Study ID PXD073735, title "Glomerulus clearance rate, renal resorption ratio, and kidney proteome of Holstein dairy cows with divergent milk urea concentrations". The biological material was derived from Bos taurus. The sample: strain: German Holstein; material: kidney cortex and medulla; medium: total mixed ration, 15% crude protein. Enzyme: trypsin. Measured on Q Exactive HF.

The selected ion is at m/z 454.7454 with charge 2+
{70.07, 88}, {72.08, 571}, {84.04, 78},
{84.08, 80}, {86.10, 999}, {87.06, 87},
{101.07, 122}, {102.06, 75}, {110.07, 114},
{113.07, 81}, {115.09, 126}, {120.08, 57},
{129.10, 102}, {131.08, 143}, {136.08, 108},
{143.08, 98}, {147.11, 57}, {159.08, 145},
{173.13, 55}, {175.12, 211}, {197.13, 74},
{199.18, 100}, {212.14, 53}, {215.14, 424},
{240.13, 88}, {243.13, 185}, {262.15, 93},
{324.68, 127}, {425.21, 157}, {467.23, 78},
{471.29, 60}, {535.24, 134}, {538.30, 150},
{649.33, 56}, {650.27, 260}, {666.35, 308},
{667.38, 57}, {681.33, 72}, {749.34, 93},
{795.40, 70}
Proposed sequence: LEQLYSR (confidence 99%)
Elemental formula: C40H65N11O13 | Calculated monoisotopic mass: 907.4763 Da | Matched intensity: 52% | Protein's organism: Bos taurus | Residues the ladder does not order: none
Annotated peaks: imm(E-H2O) at 84.04; imm(L/I) at 86.10; imm(Q) at 101.07; imm(E) at 102.06; imm(Y) at 136.08; y1 at 175.12; a2 at 215.14; b2 at 243.13; y2 at 262.15; y5-H2O++ at 324.68; y3 at 425.21; y4 at 538.30; y5-NH3 at 649.33; y5 at 666.35; y6 at 795.40